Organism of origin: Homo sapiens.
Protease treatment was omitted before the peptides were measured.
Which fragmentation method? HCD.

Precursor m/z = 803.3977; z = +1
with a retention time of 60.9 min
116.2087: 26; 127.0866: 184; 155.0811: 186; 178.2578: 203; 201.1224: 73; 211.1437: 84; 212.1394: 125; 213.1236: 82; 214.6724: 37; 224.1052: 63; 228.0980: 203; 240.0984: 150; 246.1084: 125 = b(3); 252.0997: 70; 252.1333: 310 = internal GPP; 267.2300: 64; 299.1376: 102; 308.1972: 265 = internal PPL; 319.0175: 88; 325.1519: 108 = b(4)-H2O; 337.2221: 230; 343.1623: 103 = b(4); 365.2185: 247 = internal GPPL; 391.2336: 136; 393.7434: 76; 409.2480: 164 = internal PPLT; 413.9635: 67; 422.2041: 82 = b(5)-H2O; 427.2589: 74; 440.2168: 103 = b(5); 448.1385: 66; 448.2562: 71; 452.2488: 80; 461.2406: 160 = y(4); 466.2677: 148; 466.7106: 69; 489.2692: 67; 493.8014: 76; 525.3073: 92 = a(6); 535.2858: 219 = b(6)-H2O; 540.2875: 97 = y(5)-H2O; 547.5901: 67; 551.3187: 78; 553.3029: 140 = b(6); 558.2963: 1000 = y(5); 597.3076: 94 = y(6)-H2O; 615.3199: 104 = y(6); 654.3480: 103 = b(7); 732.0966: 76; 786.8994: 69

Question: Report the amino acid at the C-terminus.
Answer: Methionine, written M.

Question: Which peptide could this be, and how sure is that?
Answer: TSGPPLTM
Reliability: very strong, 99%